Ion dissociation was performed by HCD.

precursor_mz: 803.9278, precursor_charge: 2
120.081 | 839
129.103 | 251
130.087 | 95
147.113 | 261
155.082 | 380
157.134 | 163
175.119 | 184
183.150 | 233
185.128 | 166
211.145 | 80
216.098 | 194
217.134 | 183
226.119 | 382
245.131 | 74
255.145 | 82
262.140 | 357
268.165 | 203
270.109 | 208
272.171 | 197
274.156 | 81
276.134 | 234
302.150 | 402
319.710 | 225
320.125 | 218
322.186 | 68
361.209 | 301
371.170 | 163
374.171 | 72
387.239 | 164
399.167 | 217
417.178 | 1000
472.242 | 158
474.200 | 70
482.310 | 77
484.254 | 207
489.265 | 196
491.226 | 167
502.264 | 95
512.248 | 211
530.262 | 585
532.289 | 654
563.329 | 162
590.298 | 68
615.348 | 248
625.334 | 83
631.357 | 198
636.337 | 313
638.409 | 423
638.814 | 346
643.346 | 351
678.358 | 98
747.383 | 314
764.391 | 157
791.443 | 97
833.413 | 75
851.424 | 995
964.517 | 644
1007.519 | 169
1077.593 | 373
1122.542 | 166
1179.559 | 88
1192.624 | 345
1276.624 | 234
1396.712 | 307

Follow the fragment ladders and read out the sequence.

Converting the precursor at m/z 803.9278 (2+) to neutral mass gives 1605.841 Da.

With water plus a proton (19.018) as the starting point, the y ladder from the C-terminus reads:
y1 147.113: +128.095 = K
y2 262.140: +115.027 = D
y3 361.209: +99.069 = V
y4 489.265: +128.056 = Q
y5 636.337: +147.072 = F
y6 764.391: +128.054 = Q
y7 851.424: +87.033 = S
y8 964.517: +113.093 = L/I
y9 1077.593: +113.076 = L/I
y10 1192.624: +115.031 = D
y12 1396.712: +204.088 = a gap (could be F + G, in either order)
Delta (MH+ - last y): 210.14 = a gap (could be L/I + P, in either order)

Reading the b ions from the N-terminus, with a proton (1.007) as the start:
b2 211.145: +210.138 = a gap (could be L/I + P, in either order)
b3 268.165: +57.020 = G
b5 530.262: +262.097 = a gap (could be D + F, or M + M, in either order)
b6 643.346: +113.084 = L/I

From b 268.165, y 1192.624 and the neutral mass: 147.07 = F

What the steps support is [210.138]GFDLLSQFQVDK; they leave the rest open. L stands for leucine or isoleucine, which have the same mass.

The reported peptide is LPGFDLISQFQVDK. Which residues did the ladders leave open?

The gap of 210.138 is LP, calculated 210.137.
Total: 1605.840 Da calculated, 1605.841 Da from the precursor.

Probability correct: 99%
Assigned peaks:
120.081: Imm-F
129.103: y1-18
130.087: y1-17
147.113: y1
155.082: int. PG
183.150: a2
211.145: b2
216.098: int. SQ
262.140: y2
268.165: b3
276.134: int. QF
302.150: int. PGF
320.125: int. GFD
361.209: y3
417.178: int. PGFD
472.242: y4-17
489.265: y4
491.226: int. SQFQ
502.264: a5
512.248: b5-18
530.262: b5
615.348: a6
625.334: b6-18
636.337: y5
643.346: b6
747.383: y13^2
764.391: y6
833.413: y7-18
851.424: y7
964.517: y8
1077.593: y9
1192.624: y10
1396.712: y12